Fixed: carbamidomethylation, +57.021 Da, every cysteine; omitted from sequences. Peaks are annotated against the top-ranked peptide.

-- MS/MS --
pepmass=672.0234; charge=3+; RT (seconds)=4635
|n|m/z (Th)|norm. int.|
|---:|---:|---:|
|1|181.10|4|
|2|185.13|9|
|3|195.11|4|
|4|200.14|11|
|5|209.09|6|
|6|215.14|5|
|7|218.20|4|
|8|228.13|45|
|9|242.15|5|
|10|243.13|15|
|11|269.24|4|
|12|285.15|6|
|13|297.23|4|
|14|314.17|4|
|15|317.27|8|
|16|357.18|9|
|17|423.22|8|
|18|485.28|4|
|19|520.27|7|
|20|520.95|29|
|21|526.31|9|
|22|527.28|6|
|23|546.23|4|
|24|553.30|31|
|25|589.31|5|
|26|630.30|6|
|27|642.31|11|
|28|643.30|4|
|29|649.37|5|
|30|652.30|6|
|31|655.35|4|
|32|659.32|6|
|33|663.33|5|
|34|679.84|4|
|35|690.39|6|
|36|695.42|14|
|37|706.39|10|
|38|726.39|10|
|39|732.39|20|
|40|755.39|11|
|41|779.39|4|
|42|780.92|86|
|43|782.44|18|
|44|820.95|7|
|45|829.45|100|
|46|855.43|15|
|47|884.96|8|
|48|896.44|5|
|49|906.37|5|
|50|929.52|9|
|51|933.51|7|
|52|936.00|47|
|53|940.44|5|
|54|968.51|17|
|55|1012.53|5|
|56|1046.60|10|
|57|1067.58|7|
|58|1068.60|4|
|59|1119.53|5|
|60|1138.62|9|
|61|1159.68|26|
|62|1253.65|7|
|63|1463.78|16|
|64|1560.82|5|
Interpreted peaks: 526.31: y4+, 655.35: y5+ +E, 726.39: y6+ +A, 855.43: y7+ +E, 968.51: y8+ +I, 1067.58: y9+ +V, 1138.62: y10+ +A, 1253.65: y11+ +D, 1463.78: y13+ +PL, 732.39: y13++, 1560.82: y14+ +P, 780.92: y14++, 829.45: y15++ +P, 553.30: y15+++, 228.13: b2+ +(carb)-AI, 357.18: b3+ +E, 884.96: y16-H2O++, 200.14: a2+, 195.11: PP internal, 215.14: TL internal, 243.13: IE internal, 314.17: IEA internal, 423.22: PPLD internal, 520.27: PPPLD internal
Best candidate: (carb)-AIEPPPLDAVIEAEHTLR (very strong, 99%)
Chemical formula: C89H144N24O29; Calculated monoisotopic mass: 2013.0531 Da; Share of listed intensity explained: 57%; Source protein: ATP-dependent RNA helicase A (DHX9, Q08211); Protein positions: 820-837; Species: Homo sapiens

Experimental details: The biological material was derived from Homo sapiens. The peptides come from proteins digested with trypsin. For these spectra the fragmentation method was HCD.